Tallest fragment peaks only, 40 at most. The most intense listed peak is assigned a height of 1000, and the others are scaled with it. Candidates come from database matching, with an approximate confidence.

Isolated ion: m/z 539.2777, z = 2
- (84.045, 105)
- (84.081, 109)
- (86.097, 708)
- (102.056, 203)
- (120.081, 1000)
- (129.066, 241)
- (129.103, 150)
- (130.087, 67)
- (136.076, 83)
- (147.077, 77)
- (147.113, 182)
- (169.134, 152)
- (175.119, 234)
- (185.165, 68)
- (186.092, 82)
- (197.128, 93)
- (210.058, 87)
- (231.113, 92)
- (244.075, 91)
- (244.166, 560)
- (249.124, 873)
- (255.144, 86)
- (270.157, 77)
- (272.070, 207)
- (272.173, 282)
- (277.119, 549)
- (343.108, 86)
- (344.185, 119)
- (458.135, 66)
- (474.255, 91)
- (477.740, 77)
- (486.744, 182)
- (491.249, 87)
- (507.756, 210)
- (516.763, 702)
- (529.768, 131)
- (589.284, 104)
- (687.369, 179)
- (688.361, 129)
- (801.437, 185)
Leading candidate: FEIVDTEPK, very strong, 99%
Molecular formula: C49H76N10O17
Mass error: +1.7 ppm
Share of listed intensity explained: 55%
Protein match: N-alpha-acetyltransferase daf-31 (daf-31, O61219)
Organism: Caenorhabditis elegans
Precursor neutral mass: 1076.541 Da
Residues the ladder does not order: F1-E2, I3-V4, T6-E7
Peak annotations: 147.11 y1 +K; 244.17 y2 +P; 474.26 y4 +TE; 589.28 y5 +D; 801.44 y7 +IV; 277.12 b2 +FE; 129.10 y1-H2O; 130.09 y1-NH3; 249.12 a2; 84.05 imm. E-H2O; 84.08 imm. K-NH3; 86.10 imm. L/I; 102.06 imm. E; 120.08 imm. F

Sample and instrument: Species in the dataset: Caenorhabditis elegans and Homo sapiens. The digest was prepared with trypsin. The fragmentation method was HCD, and the measurements were made on Q Exactive HF.